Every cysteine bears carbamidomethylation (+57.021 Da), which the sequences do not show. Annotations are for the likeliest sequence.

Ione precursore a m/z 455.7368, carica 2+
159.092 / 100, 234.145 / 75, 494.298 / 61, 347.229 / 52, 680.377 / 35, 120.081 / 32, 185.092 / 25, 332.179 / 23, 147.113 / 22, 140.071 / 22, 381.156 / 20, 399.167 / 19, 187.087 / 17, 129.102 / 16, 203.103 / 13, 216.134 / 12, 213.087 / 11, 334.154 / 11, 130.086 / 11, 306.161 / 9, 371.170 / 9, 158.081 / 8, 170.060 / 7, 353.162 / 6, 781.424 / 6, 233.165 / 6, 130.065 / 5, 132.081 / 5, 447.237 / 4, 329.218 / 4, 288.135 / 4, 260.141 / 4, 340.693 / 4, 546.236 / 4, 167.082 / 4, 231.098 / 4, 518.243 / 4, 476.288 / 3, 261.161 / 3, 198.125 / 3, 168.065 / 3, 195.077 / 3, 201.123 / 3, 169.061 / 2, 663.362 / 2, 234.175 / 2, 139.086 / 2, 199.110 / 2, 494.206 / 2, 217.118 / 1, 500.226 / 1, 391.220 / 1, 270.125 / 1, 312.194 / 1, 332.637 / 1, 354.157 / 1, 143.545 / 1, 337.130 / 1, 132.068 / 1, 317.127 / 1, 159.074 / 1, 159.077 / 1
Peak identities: 120.081 [imm. F], 129.102 [y1-H2O], 130.086 [y1-NH3], 147.113 [y1], 159.092 [imm. W], 201.123 [internal-LS], 203.103 [a2], 213.087 [b2-H2O], 216.134 [y2-H2O], 217.118 [y2-NH3], 231.098 [b2], 233.165 [internal-FL-CO], 234.145 [y2], 260.141 [internal-TW-CO], 261.161 [internal-FL], 270.125 [internal-TW-H2O], 288.135 [internal-TW], 306.161 [internal-WF-CO], 329.218 [y3-H2O], 332.179 [y5-NH3 2+], 334.154 [internal-WF], 340.693 [y5 2+], 347.229 [y3], 391.220 [y6 2+], 399.167 [b3-H2O], 447.237 [internal-WFL], 476.288 [y4-H2O], 494.298 [y4], 546.236 [b4-H2O], 680.377 [y5], 781.424 [y6]
Candidates: {"ETWFLSK": "99%"}
PTMs: none; Chemical formula: C44H63N9O12; Mass error: -0.6 ppm; Share of listed intensity explained: 77%; Backbone bonds with an ion: 6 of 6; Protein: Keratin, type I cytoskeletal 16 (KRT16, P08779); Order taken from the database: none

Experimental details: The sample was obtained from Homo sapiens. Recorded for this sample: material: skin. The proteins underwent trypsin digestion. Data were collected with HCD fragmentation on Orbitrap Exploris 480.